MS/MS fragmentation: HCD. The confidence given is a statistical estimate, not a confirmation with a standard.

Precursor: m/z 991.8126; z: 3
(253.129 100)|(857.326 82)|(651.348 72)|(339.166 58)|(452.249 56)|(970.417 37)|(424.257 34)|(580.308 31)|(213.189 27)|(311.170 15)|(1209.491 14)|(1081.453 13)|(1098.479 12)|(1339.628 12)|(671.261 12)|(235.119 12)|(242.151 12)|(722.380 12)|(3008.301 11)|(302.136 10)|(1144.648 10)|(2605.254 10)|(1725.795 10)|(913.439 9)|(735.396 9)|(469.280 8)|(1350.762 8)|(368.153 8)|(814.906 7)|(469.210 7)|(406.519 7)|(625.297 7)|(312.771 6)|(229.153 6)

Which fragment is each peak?
253.129: y(2)
368.153: y(3)
469.210: y(4)
671.261: y(6)
857.326: y(8)
970.417: y(9)
1098.479: y(10)
1339.628: y(12)
1725.795: y(16)
339.166: b(3)
452.249: b(4)
580.308: b(5)
651.348: b(6)
722.380: b(7)
235.119: y(2)-H2O
1081.453: y(10)-NH3
1209.491: y(11)-NH3
311.170: a(3)
424.257: a(4)
242.151: int LQ

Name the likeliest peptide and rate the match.
[Gln->pyro-Glu]-QNLLQAAGNVGQASGELLQQIGESDTDPH
ID confidence: very strong, 99%

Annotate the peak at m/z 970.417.
The signal at m/z 970.417 is annotated y(9): the last 9 residues (IGESDTDPH), charge 1+.

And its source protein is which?
Talin-1 (TLN1, Q9Y490), residues 635 to 663.

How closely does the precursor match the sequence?
theoretical_mz=991.8110; error=+1.6 ppm.